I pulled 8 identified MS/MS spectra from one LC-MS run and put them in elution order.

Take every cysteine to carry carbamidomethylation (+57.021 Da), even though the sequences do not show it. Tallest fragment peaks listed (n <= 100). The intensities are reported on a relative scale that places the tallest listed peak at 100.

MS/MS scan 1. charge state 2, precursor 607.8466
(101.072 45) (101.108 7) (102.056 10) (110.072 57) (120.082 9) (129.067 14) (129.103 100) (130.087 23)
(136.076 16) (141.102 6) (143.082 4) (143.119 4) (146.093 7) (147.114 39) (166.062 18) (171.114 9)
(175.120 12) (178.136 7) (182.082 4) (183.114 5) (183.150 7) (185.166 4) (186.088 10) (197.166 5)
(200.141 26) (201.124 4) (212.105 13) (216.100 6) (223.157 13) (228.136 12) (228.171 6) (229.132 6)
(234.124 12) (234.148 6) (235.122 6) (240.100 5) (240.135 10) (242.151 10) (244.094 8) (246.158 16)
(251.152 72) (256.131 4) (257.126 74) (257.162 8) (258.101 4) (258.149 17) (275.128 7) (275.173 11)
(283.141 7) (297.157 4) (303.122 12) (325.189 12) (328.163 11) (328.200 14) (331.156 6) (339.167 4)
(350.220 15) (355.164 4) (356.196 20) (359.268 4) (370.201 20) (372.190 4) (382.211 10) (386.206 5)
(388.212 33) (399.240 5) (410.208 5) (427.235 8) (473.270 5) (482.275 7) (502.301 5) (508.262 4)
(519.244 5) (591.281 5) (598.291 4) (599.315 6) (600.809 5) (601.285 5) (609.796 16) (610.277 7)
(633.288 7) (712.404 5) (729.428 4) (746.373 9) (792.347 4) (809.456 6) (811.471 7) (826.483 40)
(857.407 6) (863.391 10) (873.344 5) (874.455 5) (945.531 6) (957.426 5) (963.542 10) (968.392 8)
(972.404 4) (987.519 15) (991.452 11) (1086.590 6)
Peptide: KVLQLNDEQK (prob. 0.90)
Calculated monoisotopic mass: 1213.6667 Da; Mass error: +9.9 ppm; Backbone bonds with an ion: 8 of 9; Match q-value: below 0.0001
Fragment annotation:
mz,ion
101.072,imm(Q)
101.108,a1
102.056,imm(E)
129.103,y1-H2O
130.087,y1-NH3
147.114,y1
228.171,b2
257.162,y2-H2O
258.149,y2-NH3
275.173,y2
386.206,y3-H2O
519.244,y4
633.288,y5
746.373,y6
811.471,b7
857.407,y7-NH3
987.519,y8
1086.590,y9
Probable second peptide in the scan: LHHPNILNQK [z=2] - b2 251.152, b3 388.212, y4 502.301, y6 729.428, y7 826.483, y8 963.542

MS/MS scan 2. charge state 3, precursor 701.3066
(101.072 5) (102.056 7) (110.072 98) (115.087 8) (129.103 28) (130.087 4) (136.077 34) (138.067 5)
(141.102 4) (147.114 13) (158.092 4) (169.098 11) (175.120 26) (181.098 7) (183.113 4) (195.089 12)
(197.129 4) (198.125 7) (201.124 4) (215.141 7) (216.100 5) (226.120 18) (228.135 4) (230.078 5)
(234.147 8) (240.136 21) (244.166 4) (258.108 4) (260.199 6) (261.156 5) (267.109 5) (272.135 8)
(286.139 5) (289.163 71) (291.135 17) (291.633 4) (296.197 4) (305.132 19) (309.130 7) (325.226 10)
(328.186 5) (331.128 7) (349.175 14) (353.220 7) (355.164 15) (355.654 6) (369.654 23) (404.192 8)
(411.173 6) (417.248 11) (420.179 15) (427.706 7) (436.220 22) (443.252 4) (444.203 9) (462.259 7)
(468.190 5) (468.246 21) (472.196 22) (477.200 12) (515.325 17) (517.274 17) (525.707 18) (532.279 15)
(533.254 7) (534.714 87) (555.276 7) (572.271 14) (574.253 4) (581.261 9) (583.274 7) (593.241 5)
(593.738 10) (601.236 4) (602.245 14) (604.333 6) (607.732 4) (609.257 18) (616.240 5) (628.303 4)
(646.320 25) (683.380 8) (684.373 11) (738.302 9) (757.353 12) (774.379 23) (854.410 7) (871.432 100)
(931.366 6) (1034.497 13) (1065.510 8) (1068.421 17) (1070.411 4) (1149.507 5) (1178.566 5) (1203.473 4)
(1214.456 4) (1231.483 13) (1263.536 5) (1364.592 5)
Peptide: HGNYHETNDYPQEIDNR (prob. 0.99)
Calculated monoisotopic mass: 2100.8886 Da; Mass error: +4.5 ppm; Backbone bonds with an ion: 15 of 16; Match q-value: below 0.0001
Fragment annotation:
mz,ion
101.072,imm(Q)
102.056,imm(E)
110.072,imm(H)
136.077,imm(Y)
158.092,y1-NH3
175.120,y1
195.089,b2
198.125,internal PQ-CO
216.100,internal TN
226.120,internal PQ
230.078,internal ND
258.108,internal QE
267.109,internal HE
272.135,y2-NH3
289.163,y2
305.132,b5^2
309.130,b3
331.128,internal TND
355.164,internal PQE
369.654,b6^2
404.192,y3
411.173,b7-H2O^2
420.179,b7^2
427.706,y7-NH3^2
436.220,y7^2
444.203,a4
468.190,b8-H2O^2
468.246,internal PQEI
472.196,b4
477.200,b8^2
517.274,y4
525.707,b9-H2O^2
534.714,b9^2
581.261,a5
583.274,internal PQEID
607.732,b10-NH3^2
609.257,b5
616.240,b10^2
628.303,y5-H2O
646.320,y5
738.302,b6
757.353,y6-NH3
774.379,y6
854.410,y7-NH3
871.432,y7
1034.497,y8
1068.421,b9
1214.456,b10-NH3
1231.483,b10

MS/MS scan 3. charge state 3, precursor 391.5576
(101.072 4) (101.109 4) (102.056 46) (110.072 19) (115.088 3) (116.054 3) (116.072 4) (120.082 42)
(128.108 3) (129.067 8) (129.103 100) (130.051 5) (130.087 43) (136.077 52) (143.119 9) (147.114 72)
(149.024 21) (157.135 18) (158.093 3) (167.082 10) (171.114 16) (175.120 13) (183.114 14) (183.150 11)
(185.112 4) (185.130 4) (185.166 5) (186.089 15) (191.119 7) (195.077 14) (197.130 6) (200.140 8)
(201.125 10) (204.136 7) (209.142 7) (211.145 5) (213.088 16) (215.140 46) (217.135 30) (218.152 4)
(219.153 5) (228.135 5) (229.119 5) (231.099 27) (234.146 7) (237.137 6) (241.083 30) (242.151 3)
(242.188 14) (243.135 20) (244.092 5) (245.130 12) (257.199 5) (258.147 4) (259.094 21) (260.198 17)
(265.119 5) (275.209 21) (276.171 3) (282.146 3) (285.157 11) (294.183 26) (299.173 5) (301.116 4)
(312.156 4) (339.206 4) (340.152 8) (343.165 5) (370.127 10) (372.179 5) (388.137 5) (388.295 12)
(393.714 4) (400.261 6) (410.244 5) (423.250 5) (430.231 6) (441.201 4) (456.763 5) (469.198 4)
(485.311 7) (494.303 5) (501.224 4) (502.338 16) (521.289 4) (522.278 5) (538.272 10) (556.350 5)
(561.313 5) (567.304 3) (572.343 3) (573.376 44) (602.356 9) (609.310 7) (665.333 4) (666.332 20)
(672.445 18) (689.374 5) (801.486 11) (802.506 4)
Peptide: LEEEVANLKK (prob. 0.99)
Calculated monoisotopic mass: 1171.6449 Da; Mass error: +5.2 ppm; Backbone bonds with an ion: 8 of 9; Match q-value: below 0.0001
Fragment annotation:
mz,ion
101.109,imm(K)
102.056,imm(E)
129.103,y1-H2O
130.087,y1-NH3
147.114,y1
215.140,a2
243.135,b2
257.199,y2-H2O
275.209,y2
285.157,internal VAN
299.173,internal ANL
370.127,internal EEE-H2O
372.179,b3
388.137,internal EEE
388.295,y3
456.763,y8-H2O^2
485.311,y4-NH3
501.224,b4
502.338,y4
521.289,y9-H2O^2
556.350,y5-NH3
573.376,y5
672.445,y6
801.486,y7

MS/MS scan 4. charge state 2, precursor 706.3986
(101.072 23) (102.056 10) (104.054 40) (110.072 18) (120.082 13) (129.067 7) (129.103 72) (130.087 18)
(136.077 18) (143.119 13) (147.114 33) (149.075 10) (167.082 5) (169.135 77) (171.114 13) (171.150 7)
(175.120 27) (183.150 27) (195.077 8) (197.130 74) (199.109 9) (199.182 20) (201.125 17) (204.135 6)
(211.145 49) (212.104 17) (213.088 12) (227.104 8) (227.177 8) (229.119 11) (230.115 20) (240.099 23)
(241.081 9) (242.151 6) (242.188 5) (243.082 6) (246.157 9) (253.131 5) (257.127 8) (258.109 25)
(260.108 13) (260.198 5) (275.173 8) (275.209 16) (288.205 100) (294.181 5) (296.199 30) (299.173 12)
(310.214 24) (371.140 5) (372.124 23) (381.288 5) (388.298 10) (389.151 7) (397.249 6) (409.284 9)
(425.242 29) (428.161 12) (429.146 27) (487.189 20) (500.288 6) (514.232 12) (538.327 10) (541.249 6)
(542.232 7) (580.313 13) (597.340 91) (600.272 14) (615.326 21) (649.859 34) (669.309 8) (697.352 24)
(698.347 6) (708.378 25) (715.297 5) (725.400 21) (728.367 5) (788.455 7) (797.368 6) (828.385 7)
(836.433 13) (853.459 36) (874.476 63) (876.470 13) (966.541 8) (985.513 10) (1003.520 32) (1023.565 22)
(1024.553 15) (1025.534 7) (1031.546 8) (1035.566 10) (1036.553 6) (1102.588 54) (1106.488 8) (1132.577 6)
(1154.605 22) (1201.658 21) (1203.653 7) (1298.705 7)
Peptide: IPVVEPEMEIKK (prob. 0.99)
Calculated monoisotopic mass: 1410.7792 Da; Mass error: +2.4 ppm; Backbone bonds with an ion: 8 of 11; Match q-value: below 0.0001
Fragment annotation:
mz,ion
102.056,imm(E)
104.054,imm(M)
129.103,y1-H2O
130.087,y1-NH3
147.114,y1
183.150,a2
211.145,b2
275.209,y2
296.199,internal PVV
310.214,b3
381.288,a4
388.298,y3
409.284,b4
425.242,internal PVVE
487.189,internal EPEM
538.327,b5
600.272,internal PEMEI
649.859,y11^2
728.367,internal PEMEIK
874.476,y7
985.513,y8-H2O
1003.520,y8
1102.588,y9
1201.658,y10
1298.705,y11
Probable second peptide in the scan: QEMGIQQPPDLR [z=2] - y1 175.120, b2 258.109, y2 288.205, b3 389.151, y4 500.288, y5 597.340, y6 725.400, y7 853.459, y8 966.541, y9 1023.565, y10 1154.605

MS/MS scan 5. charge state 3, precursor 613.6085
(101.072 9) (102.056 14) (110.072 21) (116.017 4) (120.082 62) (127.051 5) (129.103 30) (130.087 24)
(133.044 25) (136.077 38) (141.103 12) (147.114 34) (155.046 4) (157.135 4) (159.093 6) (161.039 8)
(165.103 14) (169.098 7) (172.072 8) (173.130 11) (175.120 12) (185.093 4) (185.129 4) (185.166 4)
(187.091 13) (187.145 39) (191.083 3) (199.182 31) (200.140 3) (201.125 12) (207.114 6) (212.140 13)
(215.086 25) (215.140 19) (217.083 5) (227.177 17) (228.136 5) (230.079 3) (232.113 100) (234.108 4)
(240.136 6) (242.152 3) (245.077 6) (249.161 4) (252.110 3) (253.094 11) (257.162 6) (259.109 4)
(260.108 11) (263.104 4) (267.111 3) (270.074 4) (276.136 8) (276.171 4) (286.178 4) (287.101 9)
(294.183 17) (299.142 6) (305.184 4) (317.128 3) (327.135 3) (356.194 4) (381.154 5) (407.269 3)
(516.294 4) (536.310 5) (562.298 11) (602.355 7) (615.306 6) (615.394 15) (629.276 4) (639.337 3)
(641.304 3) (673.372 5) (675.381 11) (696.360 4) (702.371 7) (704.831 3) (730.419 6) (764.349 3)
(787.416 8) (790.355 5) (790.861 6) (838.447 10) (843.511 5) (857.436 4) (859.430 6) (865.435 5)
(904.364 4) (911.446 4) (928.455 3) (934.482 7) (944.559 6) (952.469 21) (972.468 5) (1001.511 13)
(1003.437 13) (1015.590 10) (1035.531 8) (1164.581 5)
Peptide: CVGNDEETFNHEIFK (prob. 0.99)
Calculated monoisotopic mass: 1837.7941 Da; Mass error: +5.2 ppm; Backbone bonds with an ion: 12 of 14; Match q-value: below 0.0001
Fragment annotation:
mz,ion
102.056,imm(E)
110.072,imm(H)
120.082,imm(F)
129.103,y1-H2O
130.087,y1-NH3
133.044,a1
147.114,y1
232.113,a2
260.108,b2
276.171,y2-H2O
287.101,internal GND
294.183,y2
317.128,b3
381.154,internal NHE
407.269,y3
536.310,y4
673.372,y5
704.831,y11^2
787.416,y6
790.355,y13^2
790.861,y13^2 iso1
934.482,y7
1035.531,y8
1164.581,y9
Probable second peptide in the scan: FQSYWNQVR [z=2] - y1 175.120, b2 276.136, y4 516.294, y5 702.371, y6 865.435, y7 952.469

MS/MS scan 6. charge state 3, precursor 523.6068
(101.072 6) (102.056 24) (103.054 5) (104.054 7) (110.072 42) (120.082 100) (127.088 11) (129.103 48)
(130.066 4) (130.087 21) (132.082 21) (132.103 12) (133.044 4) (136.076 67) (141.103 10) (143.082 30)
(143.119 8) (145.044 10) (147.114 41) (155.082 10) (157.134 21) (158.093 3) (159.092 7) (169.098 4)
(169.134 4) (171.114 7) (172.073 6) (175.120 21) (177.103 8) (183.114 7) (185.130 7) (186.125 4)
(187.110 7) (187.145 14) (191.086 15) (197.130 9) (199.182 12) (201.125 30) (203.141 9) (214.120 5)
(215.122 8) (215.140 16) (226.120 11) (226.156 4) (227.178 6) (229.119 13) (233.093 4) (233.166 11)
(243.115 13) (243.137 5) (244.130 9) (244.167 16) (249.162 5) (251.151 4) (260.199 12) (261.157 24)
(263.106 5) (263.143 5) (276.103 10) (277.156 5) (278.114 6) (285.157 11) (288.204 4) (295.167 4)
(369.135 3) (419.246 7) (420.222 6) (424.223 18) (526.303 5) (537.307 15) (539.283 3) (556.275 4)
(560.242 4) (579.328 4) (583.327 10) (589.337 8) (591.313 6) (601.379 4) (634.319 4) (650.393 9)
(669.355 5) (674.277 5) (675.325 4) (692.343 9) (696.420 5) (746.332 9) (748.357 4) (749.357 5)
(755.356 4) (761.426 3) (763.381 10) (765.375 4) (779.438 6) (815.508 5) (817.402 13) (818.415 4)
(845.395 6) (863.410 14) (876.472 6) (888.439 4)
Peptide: LGNYENVEILYNK (prob. 0.99)
Calculated monoisotopic mass: 1567.7882 Da; Mass error: +6.6 ppm; Backbone bonds with an ion: 8 of 12; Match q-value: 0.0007
Fragment annotation:
mz,ion
102.056,imm(E)
129.103,y1-H2O
130.087,y1-NH3
136.076,imm(Y)
143.119,a2
147.114,y1
171.114,b2
244.130,y2-NH3
261.157,y2
285.157,b3
424.223,y3
537.307,y4
560.242,b5-NH3
634.319,y10-NH3^2
650.393,y5
674.277,b6-NH3
761.426,y6-H2O
779.438,y6

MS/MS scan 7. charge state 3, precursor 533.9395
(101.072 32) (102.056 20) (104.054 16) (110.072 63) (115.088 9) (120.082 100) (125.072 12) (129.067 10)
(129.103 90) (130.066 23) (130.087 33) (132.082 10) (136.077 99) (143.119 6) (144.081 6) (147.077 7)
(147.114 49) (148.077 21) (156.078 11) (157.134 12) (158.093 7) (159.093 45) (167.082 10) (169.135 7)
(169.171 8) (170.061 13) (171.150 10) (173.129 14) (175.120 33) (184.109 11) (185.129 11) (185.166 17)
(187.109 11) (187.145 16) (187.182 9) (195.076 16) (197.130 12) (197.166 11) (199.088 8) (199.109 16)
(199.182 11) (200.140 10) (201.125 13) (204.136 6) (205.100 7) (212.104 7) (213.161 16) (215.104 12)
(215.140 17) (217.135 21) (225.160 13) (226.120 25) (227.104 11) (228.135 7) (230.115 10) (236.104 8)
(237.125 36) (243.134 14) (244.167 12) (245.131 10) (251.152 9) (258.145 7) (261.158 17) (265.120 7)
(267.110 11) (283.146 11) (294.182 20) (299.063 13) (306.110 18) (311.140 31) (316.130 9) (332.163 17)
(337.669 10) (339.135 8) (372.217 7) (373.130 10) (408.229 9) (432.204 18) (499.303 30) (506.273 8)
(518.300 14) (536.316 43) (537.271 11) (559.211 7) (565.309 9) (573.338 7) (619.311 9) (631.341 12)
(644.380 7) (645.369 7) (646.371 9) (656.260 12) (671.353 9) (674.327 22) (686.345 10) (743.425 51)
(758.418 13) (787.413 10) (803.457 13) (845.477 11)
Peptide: NPQMTQLLHEFNK (prob. 0.99)
Calculated monoisotopic mass: 1598.7875 Da; Mass error: +5.7 ppm; Backbone bonds with an ion: 8 of 12; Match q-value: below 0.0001
Fragment annotation:
mz,ion
101.072,imm(Q)
102.056,imm(E)
104.054,imm(M)
110.072,imm(H)
120.082,imm(F)
129.103,y1-H2O
130.087,y1-NH3
147.114,y1
184.109,a2
195.076,b2-NH3
212.104,b2
261.158,y2
337.669,y5^2
408.229,y3
506.273,y8-NH3^2
537.271,y4
565.309,y9^2
674.327,y5
686.345,y11-NH3^2
787.413,y6

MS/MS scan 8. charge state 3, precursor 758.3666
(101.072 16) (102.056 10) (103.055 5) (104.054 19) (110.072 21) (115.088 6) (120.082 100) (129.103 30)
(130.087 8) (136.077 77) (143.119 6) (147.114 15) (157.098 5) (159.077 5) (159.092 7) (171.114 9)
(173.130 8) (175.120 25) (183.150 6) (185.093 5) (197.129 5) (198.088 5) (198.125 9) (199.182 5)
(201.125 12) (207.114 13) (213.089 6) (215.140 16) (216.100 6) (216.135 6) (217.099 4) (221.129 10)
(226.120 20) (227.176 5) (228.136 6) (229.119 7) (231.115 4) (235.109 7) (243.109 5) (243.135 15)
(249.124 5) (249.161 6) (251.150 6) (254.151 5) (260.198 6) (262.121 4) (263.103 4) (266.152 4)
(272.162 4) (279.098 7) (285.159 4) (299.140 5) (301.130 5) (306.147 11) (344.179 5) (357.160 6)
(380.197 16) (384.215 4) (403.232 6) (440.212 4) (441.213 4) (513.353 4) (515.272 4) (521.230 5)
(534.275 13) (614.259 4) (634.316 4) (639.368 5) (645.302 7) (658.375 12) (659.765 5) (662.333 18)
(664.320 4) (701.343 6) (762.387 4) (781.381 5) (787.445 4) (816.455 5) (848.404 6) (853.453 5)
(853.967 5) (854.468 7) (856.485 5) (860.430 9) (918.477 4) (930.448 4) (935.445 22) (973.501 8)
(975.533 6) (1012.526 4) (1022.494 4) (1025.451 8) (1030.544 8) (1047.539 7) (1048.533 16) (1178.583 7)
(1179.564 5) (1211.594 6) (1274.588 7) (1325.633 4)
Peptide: QSLETFNQFMEMNYHLLK (prob. 0.90)
Calculated monoisotopic mass: 2272.0657 Da; Mass error: +5.4 ppm; Backbone bonds with an ion: 8 of 17; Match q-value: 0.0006
Fragment annotation:
mz,ion
101.072,a1
102.056,imm(E)
104.054,imm(M)
110.072,imm(H)
120.082,imm(F)
129.103,y1-H2O
130.087,y1-NH3
136.077,imm(Y)
147.114,y1
198.088,b2-H2O
216.100,b2
260.198,y2
440.212,b4-H2O
515.272,y8-H2O^2
787.445,y6
918.477,y7
930.448,b8-H2O
1047.539,y8
1178.583,y9
1325.633,y10

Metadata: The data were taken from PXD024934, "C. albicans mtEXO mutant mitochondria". The material is from Candida albicans. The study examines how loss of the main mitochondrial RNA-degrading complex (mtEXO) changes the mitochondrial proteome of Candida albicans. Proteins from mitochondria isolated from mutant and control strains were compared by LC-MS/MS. Recorded for this sample: material: isolated mitochondria; extract: FASP trypsin digest. The digest was prepared with trypsin. How were the spectra acquired? On LTQ Orbitrap Elite, using HCD.